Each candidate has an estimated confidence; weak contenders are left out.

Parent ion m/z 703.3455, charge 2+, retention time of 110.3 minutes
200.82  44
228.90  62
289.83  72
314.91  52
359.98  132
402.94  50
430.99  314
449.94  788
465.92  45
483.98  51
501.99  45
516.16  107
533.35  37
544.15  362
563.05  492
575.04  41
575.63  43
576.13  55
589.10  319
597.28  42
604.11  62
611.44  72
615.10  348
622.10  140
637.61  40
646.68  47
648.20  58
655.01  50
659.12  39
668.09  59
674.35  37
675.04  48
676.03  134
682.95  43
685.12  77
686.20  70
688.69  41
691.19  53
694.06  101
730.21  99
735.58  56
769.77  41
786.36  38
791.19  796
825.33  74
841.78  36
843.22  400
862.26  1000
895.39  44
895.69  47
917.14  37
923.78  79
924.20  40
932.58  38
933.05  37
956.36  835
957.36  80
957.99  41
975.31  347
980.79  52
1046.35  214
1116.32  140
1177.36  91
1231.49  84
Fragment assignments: 449.94 -> y3; 563.05 -> y4; 676.03 -> y5; 791.19 -> y6; 862.26 -> y7; 975.31 -> y8; 1046.35 -> y9; 1177.36 -> y10; 589.10 -> y10^2; 228.90 -> b2; 359.98 -> b3; 430.99 -> b4; 544.15 -> b5; 615.10 -> b6; 730.21 -> b7; 843.22 -> b8; 956.36 -> b9; 1116.32 -> b10; 1231.49 -> b11; 659.12 -> y5-NH3; 597.28 -> b6-H2O; 825.33 -> b8-H2O; 402.94 -> a4; 516.16 -> a5; 694.06 -> p-H2O^2
Best hit: DIMALADILC(cam)DR (near certain)
Error: +1.7 ppm | Share of listed intensity explained: 78% | Cleavages seen: 10 of 11 | Order not fixed by the main ion series: D1-I2

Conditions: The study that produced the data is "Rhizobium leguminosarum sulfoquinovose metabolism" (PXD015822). Sample: Rhizobium cf. leguminosarum. Sample details: material: whole cell lysate; treatment: sulfoquinovose. Proteins were proteolysed with trypsin. Acquisition details: instrument LTQ Orbitrap Elite, fragmentation CID. Fragment m/z values are accurate only to about 0.5.